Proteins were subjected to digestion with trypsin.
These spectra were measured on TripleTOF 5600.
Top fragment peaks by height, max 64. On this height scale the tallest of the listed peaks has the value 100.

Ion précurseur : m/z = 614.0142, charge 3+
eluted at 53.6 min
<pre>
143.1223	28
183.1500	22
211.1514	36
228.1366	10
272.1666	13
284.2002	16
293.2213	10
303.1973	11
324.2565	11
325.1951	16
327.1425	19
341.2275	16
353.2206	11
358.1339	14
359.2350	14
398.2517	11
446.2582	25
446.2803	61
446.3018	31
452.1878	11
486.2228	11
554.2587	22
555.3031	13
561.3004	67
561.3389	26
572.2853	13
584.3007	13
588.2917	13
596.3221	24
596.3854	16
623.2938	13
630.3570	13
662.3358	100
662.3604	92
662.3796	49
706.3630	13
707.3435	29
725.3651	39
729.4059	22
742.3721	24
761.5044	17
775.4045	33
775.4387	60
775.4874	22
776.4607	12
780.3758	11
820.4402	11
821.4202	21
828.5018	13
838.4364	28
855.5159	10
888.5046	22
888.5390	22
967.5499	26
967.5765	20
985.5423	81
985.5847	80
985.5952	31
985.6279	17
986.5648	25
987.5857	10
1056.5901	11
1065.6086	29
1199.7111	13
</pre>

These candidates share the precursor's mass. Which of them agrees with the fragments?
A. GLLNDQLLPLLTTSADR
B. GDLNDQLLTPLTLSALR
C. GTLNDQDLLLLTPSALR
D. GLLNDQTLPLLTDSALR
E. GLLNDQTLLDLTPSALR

GLLNDQTLPLLTDSALR, option D. Matches among the b and y ions: 3 for A, 2 for B, 3 for C, 12 for D and 8 for E.

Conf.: very high
Assignments: 662.3358 y6 | 985.5847 y9 | 561.3004 y5 | 446.2803 y4 | 775.4387 y7 | 725.3651 b7-17 | 1065.6086 b10 | 143.1223 a2 | 838.4364 b8-17 | 967.5499 y9-18 | 742.3721 b7 | 888.5046 y8 | 284.2002 b3 | 341.2275 y3-18 | 358.1339 internal NDQ | 359.2350 y3 | 272.1666 internal SAL | 623.2938 b6-18 | 1199.7111 y11 | 398.2517 b4